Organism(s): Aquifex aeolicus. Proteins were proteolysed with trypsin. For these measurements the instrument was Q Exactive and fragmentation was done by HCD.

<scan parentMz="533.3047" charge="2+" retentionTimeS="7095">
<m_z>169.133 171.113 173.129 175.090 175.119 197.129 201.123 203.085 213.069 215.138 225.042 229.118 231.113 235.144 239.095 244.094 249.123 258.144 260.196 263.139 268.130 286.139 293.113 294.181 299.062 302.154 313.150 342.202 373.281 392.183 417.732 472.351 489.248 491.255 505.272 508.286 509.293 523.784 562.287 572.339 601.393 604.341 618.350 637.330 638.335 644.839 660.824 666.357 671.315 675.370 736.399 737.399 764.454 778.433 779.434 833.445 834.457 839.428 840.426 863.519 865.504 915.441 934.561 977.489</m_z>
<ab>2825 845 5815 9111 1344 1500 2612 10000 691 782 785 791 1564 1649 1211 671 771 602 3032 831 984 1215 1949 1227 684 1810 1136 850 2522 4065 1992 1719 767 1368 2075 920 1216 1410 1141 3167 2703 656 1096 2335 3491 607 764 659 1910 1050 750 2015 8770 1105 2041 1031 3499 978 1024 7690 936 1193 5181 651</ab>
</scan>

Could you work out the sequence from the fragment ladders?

In neutral form, the 2+ precursor at m/z 533.3047 has a mass of 1064.595 Da.

y series | from C-terminus | start H2O + H+ (19.018):
y2 260.196: +241.178 = maybe K + L/I; order not shown
y3 373.281: +113.085 = L/I
y4 472.351: +99.070 = V
y5 601.393: +129.042 = E
y6 764.454: +163.061 = Y
y7 863.519: +99.065 = V
y8 934.561: +71.042 = A
Mass difference, last y ion to MH+: 131.04 = M

b series, read from the N-terminus, starting from a proton (1.007):
b2 203.085: +202.078 = maybe A + M, or D + S, or T + T; order not shown
b3 302.154: +99.069 = V

From these steps alone: MAVYEVL[241.178 Da]. I and L are not distinguished.

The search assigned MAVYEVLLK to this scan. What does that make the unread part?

241.178 Da is LK, whose residues add up to 241.179.
The whole peptide comes to 1064.594 Da, against 1064.595 measured.

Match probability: 99%
Annotated peaks: b2 = 203.09 | a2 = 175.09 | y6 = 764.45 | y7 = 863.52 | y8 = 934.56 | internal-VYE = 392.18 | y2 = 260.20 | y5 = 601.39 | y3 = 373.28 | b3 = 302.15 | y4 = 472.35 | internal-EVL = 342.20